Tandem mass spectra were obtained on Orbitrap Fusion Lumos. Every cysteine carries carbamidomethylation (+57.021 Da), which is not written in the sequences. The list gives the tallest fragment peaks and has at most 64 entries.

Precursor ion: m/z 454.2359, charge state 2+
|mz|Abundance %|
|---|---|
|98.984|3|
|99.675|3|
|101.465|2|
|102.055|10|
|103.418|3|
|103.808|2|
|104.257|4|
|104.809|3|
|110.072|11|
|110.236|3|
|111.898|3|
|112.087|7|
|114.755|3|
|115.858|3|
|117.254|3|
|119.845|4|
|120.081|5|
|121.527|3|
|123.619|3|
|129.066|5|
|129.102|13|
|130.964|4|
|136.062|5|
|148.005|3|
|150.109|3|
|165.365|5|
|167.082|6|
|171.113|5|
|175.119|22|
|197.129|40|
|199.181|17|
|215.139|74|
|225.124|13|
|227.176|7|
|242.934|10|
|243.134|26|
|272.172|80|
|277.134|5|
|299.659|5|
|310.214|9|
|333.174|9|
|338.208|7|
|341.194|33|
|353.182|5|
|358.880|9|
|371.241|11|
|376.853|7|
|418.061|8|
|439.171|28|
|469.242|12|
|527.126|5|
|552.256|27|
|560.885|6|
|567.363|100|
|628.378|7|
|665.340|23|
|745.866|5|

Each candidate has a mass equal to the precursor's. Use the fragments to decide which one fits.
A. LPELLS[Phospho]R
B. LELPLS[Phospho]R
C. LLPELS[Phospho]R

The answer is B. For the b and y ions, the match counts are 1 for A, 5 for B and 2 for C.

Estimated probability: 0.85
Lower-ranked matches: LELLPS[Phospho]R, 0.10
Ion assignments for the leading candidate:
175.119	y(1)
552.256	y(4)
665.340	y(5)
333.174	y(5)++
243.134	b(2)
567.363	y(5)-H3PO4
225.124	b(2)-H2O
338.208	b(3)-H2O
215.139	a(2)
102.055	Imm-E
112.087	Imm-R-NH3